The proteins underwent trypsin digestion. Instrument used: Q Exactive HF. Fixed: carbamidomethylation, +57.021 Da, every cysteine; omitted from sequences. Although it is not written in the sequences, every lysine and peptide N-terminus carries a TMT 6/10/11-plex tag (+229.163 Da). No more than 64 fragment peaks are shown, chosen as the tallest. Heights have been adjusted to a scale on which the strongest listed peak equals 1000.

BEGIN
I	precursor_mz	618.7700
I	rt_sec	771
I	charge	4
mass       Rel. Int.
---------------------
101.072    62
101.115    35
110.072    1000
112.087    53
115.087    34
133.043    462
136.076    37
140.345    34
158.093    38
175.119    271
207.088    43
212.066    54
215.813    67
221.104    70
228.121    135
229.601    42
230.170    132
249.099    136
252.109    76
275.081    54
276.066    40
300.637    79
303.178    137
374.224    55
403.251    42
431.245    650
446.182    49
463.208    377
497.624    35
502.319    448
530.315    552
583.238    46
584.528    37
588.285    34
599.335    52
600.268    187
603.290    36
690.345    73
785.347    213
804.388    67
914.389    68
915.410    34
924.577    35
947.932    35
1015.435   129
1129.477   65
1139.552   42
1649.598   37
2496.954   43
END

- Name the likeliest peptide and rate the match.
  * SGGVCNNCQHNTEGQHCQR (prob. 0.99)

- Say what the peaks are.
  immonium Q (101.072), immonium H (110.072), immonium R-NH3 (112.087), immonium C(cam) (133.043), y1-NH3 (158.093), y1 (175.119), whole tag (230.170), int(HN) (252.109), int(CN) (275.081), y4++ (300.637), y2 (303.178), b2 (374.224), a3 (403.251), b3 (431.245), y3-NH3 (446.182), y3 (463.208), a4 (502.319), b4 (530.315), y4-NH3 (583.238), y4 (600.268), b5 (690.345), y6 (785.347), b6 (804.388), y7 (914.389), y8 (1015.435), y9 (1129.477)

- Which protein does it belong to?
  Netrin-4 (Ntn4, Q9JI33), residues 355 to 373.

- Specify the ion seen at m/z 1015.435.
  What appears at m/z 1015.435 is y8, namely the last 8 residues (TEGQHCQR), charge 1+.